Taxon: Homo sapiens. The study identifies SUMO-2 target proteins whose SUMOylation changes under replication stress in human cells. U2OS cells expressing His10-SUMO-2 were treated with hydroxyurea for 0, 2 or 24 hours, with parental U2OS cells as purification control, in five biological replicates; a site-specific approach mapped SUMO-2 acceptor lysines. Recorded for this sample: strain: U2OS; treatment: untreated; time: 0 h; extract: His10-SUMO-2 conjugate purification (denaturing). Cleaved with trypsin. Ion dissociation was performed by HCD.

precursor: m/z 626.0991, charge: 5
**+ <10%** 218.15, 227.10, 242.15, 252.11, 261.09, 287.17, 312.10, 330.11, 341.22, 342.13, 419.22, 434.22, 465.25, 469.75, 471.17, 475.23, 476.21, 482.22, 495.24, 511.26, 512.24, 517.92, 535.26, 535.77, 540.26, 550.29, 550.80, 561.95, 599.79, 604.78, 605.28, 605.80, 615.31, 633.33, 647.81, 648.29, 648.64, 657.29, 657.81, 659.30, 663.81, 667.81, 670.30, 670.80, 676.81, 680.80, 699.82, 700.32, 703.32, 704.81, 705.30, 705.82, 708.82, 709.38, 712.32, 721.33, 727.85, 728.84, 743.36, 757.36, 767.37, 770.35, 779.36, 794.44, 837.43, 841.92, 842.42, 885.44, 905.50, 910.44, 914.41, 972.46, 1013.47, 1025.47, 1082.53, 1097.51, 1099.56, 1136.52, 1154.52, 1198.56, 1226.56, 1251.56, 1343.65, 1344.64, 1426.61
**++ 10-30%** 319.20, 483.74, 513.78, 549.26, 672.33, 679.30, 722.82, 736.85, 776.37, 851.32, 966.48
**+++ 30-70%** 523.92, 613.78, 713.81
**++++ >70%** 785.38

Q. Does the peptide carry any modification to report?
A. No, none to report.

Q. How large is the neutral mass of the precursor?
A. 3125.459 Da, found by subtracting 1.00728 from the m/z and multiplying the difference by 5.

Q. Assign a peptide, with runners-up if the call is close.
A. {"GGHSRTLQEMEMSLPEDEGHTRTLDTAK": "firm"}

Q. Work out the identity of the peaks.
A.
- 218.15: y2
- 227.10: int PE
- 242.15: int LQ
- 252.11: b3
- 261.09: int EM
- 319.20: y3
- 342.13: int PED
- 419.22: b8^2+
- 434.22: y4
- 471.17: int PEDE
- 475.23: b9-17^2+
- 482.22: b13^3+
- 483.74: b9^2+
- 495.24: b5
- 523.92: y14^3+
- 540.26: b10-18^2+
- 549.26: b10^2+
- 604.78: b11-18^2+
- 605.28: b11-17^2+
- 613.78: b11^2+
- 663.81: y12-17^2+
- 672.33: y12^2+
- 679.30: b12^2+
- 713.81: b13-18^2+
- 722.82: b13^2+
- 727.85: y13-18^2+
- 736.85: y13^2+
- 770.35: b14-18^2+
- 776.37: y14-18^2+
- 779.36: b14^2+
- 785.38: y14^2+
- 837.43: b8
- 841.92: y15^2+
- 842.42: y15^2+ 13C
- 885.44: y16^2+
- 905.50: y8
- 966.48: b9
- 1097.51: b10
- 1136.52: y20-18^2+
- 1198.56: a11
- 1226.56: b11
- 1343.65: y12
- 1344.64: y12 13C
- 1426.61: b13-18

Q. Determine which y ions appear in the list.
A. y2, y3, y4, y8, y12, y13, y14, y15 and y16.

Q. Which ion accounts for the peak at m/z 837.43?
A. m/z 837.43 is identified as b8, representing the first 8 residues (GGHSRTLQ), charge 1+.